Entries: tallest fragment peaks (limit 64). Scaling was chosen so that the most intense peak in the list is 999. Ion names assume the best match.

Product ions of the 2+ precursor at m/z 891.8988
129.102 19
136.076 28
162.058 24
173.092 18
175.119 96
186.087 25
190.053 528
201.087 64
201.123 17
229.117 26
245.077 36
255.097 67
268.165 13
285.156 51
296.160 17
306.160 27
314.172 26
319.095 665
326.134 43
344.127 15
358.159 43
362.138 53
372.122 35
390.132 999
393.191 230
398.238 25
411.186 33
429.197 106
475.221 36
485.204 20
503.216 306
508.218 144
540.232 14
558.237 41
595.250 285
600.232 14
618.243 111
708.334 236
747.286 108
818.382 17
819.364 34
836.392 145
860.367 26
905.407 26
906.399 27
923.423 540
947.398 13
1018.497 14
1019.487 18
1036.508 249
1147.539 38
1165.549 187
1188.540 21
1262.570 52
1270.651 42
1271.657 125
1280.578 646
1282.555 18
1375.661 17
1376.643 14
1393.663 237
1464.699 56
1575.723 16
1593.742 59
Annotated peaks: 175.119: y1 +R | 306.160: y2 +M | 393.191: y3 +S | 508.218: y4 +D | 595.250: y5 +S | 708.334: y6 +L | 836.392: y7 +Q | 923.423: y8 +S | 1036.508: y9 +L | 1165.549: y10 +E | 1280.578: y11 +D | 1393.663: y12 +I | 1464.699: y13 +A | 1593.742: y14 +E | 190.053: b1 +(+42.01)-M(+15.99) | 319.095: b2 +E | 390.132: b3 +A | 503.216: b4 +I | 618.243: b5 +D | 747.286: b6 +E | 860.367: b7 +L | 947.398: b8 +S | 1188.540: b10 +QL | 818.382: y7-H2O | 819.364: y7-NH3 | 905.407: y8-H2O | 906.399: y8-NH3 | 1018.497: y9-H2O | 1019.487: y9-NH3 | 1147.539: y10-H2O | 1262.570: y11-H2O | 1375.661: y12-H2O | 1376.643: y12-NH3 | 1575.723: y14-H2O | 255.097: b2-CH4SO | 326.134: b3-CH4SO | 372.122: b3-H2O | 485.204: b4-H2O | 600.232: b5-H2O | 162.058: a1 | 362.138: a3 | 475.221: a4 | 173.092: internal EA-CO | 201.087: internal EA | 201.123: internal LS | 229.117: internal ID | 245.077: internal DE | 296.160: internal EAI-H2O | 314.172: internal EAI | 358.159: internal IDE | 429.197: internal EAID
Best match: (+42.01)-M(+15.99)EAIDELSQLSDSMR
Match confidence: very high
Mods: acetylation on the N-terminus and oxidation on M1
Chemical formula: C71H119N19O30S2
Theoretical neutral mass: 1781.7812 Da
Precursor mass error: +1.1 ppm
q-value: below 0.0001
Order taken from the database: none

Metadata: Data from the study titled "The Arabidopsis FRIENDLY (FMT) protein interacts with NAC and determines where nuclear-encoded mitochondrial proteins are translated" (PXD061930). organism=Arabidopsis thaliana. Recorded for this sample: material: seedlings; time: 8 days growth, 6 h biotin labelling; medium: liquid medium; extract: streptavidin-purified biotinylated proteins, on-bead trypsin digest. Digestion enzyme: trypsin. Note that the instrument was Q Exactive Plus.